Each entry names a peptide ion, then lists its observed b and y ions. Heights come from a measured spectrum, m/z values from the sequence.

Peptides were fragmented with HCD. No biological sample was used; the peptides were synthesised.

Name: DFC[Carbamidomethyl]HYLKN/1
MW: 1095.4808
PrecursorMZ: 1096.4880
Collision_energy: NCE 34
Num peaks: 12
261.156 93 y2
263.103 34 b2
374.240 33 y3
423.133 236 b3
537.303 64 y4
560.192 999 b4
674.362 84 y5
723.255 799 b5
834.393 26 y6
836.340 281 b6
964.435 57 b7
981.461 26 y7

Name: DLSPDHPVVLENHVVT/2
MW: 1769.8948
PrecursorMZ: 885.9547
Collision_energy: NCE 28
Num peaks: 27
110.071 291 imm. H
219.134 8 y2
229.118 49 b2
316.150 35 b3
318.202 8 y3
455.261 30 y4
569.304 23 y5
601.806 18 b11++
622.343 44 y11++
658.828 18 b12++
665.289 129 b6
698.347 20 y6
727.357 999 b13++
728.383 100 y13++
771.899 71 y14++
776.891 848 b14++
811.431 25 y7
826.426 552 b15++
828.441 47 y15++
861.410 29 b8
910.499 18 y8
960.479 61 b9
1073.563 31 b10
1106.620 99 y10
1202.605 67 b11
1316.648 220 b12
1453.707 15 b13

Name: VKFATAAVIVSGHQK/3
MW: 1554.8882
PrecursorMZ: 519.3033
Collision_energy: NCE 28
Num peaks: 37
147.113 64 y1
228.171 206 b2
275.171 86 y2
278.646 56 y5++
309.684 12 b6++
328.180 148 y6++
345.203 70 b7++
375.239 46 b3
384.722 148 y7++
394.737 62 b8++
412.230 81 y3
434.256 55 y8++
446.276 11 b4
451.279 30 b9++
469.252 229 y4
469.775 34 y9++
505.293 40 y10++
547.324 29 b5
555.817 139 y11++
556.284 893 y5
591.336 135 y12++
618.361 91 b6
641.369 29 b13++
655.352 999 y6
664.870 548 y13++
689.398 469 b7
705.399 14 b14++
728.917 114 y14++
768.436 607 y7
788.466 600 b8
867.505 201 y8
901.551 194 b9
938.542 124 y9
1000.619 14 b10
1009.579 55 y10
1110.627 37 y11
1181.664 5 y12

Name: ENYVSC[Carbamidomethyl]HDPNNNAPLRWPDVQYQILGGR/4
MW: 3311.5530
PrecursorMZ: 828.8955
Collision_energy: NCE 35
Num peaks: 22
175.119 391 y1
232.140 51 y2
244.093 577 b2
289.162 331 y3
402.246 647 y4
407.156 249 b3
515.330 487 y5
643.389 368 y6
716.373 39 y12++
806.452 518 y7
899.492 999 y15++
934.510 106 y8
935.010 170 y16++
992.032 142 y17++
1005.373 107 b8
1033.579 335 y9
1049.053 108 y18++
1148.606 40 y10
1154.601 390 y20++
1212.114 42 y21++
1245.659 247 y11
1431.738 87 y12

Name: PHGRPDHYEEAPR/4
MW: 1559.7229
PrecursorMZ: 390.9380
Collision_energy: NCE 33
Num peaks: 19
175.119 431 y1
235.119 290 b2
272.172 692 y2
330.664 298 b6++
343.209 630 y3
363.834 67 b9+++
399.194 510 b7++
442.878 85 y11+++
451.212 75 y7++
472.251 999 y4
480.725 110 b8++
488.564 561 y12+++
545.247 112 b9++
601.294 618 y5
660.321 310 b6
663.813 273 y11++
764.357 282 y6
797.380 112 b7
901.416 146 y7

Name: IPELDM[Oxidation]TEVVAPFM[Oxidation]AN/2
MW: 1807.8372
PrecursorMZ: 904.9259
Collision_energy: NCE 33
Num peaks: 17
133.061 111 y1
204.098 132 y2
211.144 23 b2
340.187 170 b3
351.133 418 y3
453.271 39 b4
498.202 107 y4
568.298 104 b5
595.254 999 y5
666.292 385 y6
715.333 86 b6
765.360 21 y7
816.381 111 b7
945.423 369 b8
1044.492 443 b9
1143.560 285 b10
1214.597 315 b11

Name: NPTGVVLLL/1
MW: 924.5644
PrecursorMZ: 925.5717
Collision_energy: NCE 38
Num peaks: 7
212.103 818 b2
245.186 86 y2
313.151 211 b3
370.172 846 b4
469.241 999 b5
568.309 404 b6
681.393 87 b7

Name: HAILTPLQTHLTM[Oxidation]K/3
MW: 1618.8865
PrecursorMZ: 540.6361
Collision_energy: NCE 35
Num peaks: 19
147.113 602 y1
209.103 999 b2
294.148 204 y2
317.190 100 b6++
322.187 385 b3
323.173 196 y5++
373.697 151 y6++
395.196 168 y3
435.271 237 b4
437.726 84 y7++
488.285 74 b9++
508.280 196 y4
536.319 641 b5
542.795 419 y9++
593.318 255 y10++
645.339 220 y5
746.387 190 y6
874.445 189 y7
1084.582 140 y9